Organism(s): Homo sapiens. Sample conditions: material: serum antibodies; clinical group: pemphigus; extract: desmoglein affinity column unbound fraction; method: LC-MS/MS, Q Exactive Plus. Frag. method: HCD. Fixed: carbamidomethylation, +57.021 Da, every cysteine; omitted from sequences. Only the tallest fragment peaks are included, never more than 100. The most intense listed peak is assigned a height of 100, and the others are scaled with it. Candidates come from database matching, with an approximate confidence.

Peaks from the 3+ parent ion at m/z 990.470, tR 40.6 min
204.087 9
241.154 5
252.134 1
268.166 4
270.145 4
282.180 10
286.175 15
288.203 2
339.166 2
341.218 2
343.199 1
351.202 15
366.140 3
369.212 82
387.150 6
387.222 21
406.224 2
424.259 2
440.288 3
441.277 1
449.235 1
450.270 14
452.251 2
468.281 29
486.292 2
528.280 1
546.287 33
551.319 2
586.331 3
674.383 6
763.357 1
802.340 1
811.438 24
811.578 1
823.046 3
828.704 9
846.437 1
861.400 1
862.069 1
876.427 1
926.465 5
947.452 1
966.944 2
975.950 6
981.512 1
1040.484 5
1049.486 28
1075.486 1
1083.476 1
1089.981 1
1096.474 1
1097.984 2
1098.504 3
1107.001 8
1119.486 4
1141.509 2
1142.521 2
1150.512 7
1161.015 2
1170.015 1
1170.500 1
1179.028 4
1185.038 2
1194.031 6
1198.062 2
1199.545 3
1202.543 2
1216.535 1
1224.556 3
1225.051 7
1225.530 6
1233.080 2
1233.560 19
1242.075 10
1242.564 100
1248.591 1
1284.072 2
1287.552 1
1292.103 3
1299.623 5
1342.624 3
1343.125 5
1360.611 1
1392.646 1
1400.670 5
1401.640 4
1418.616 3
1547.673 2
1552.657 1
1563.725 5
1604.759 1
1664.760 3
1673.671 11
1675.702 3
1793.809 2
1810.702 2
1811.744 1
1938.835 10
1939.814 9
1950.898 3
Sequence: SVVTVPSSN[Deamidated]FGTQTYTCNVDHKPSNTK [99%]
Source protein: Immunoglobulin heavy constant gamma 2 (IGHG2, P01859); Protein positions: 67-93; Taxon: Homo sapiens; Observed mass: 2968.388 Da
What each peak is: b3-H2O (268.166), b3 (286.175), b4-H2O (369.212), int. PSSN[Deamidated] (387.150), b4 (387.222), y7++ (406.224), y4 (449.235), b5-H2O (468.281), b5 (486.292), y5-H2O (528.280), y5 (546.287), y6 (674.383), y7 (811.438), y8 (926.465), y16++ (947.452), y17-H2O++ (966.944), y17++ (975.950), y18-H2O++ (1040.484), y18++ (1049.486), y19-H2O++ (1097.984), y19-NH3++ (1098.504), y19++ (1107.001), y20-H2O++ (1141.509), y20++ (1150.512), y21-H2O++ (1185.038), y21++ (1194.031), y22-H2O++ (1233.560), y22++ (1242.564), y23++ (1292.103), y11 (1299.623), y24++ (1342.624), y24++ iso1 (1343.125), y12 (1400.670), y13 (1563.725), y14 (1664.760), y17 (1950.898)